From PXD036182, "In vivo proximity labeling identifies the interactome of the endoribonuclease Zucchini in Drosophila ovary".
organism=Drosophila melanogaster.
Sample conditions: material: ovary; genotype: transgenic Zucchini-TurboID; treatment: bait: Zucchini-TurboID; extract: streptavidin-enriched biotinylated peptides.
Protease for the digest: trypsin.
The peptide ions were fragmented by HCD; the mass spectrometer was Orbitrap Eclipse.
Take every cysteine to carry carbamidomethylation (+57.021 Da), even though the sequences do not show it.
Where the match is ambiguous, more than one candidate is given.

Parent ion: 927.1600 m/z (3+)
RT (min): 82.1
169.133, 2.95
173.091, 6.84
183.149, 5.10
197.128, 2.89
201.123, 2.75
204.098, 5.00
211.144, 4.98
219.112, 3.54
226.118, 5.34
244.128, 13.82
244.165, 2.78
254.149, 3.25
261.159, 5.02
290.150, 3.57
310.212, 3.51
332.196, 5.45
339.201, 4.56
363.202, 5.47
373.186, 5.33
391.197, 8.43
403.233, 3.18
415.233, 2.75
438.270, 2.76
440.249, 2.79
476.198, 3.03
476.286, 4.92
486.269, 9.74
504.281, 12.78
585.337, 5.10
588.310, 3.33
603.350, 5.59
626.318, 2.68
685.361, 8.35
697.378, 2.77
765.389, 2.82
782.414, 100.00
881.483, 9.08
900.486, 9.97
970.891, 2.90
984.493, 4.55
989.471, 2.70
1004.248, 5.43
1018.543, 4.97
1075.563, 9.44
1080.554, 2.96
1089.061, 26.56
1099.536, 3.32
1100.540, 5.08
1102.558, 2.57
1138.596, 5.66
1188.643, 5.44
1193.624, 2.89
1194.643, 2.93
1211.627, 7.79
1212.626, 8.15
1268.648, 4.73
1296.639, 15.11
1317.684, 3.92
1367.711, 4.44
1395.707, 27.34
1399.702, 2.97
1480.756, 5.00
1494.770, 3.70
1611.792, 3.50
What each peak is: y3 +STR = 363.202, y5 +PQ = 588.310, y6 +P = 685.361, y7 +P = 782.414, y8 +V = 881.483, y9 +H = 1018.543, y10 +G = 1075.563, y11 +L = 1188.643, y12 +E = 1317.684, y13 +Y = 1480.756, y14 +M = 1611.792, y19 2+ = 1089.061, y20 2+ +V = 1138.596, b2 +TA = 173.091, b3 +A = 244.128, b4 +F = 391.197, b5 +L = 504.281, b6 +V = 603.350, y7-NH3 = 765.389, y19-NH3 2+ = 1080.554, b3-H2O = 226.118, b4-H2O = 373.186, b5-H2O = 486.269, b6-H2O = 585.337, a5 = 476.286, internal-VP-CO = 169.133, internal-PI-CO = 183.149, internal-VP = 197.128, internal-PI = 211.144, internal-AF = 219.112, internal-FL = 261.159, internal-AAF = 290.150, internal-LVP = 310.212, internal-AFL = 332.196, internal-AAFL = 403.233, internal-PILN = 438.270
Sequences that fit:
#1 TAAFLVPILNQMYELGHVPPPQSTR	0.99
Elemental formula: C127H199N33O35S; Matched intensity: 68%; Bonds covered: 16 of 24; Neutral mass: 2778.458 Da; Residues the ladder does not order: T1-A2, P7-Q11, P21-Q22, S23-R25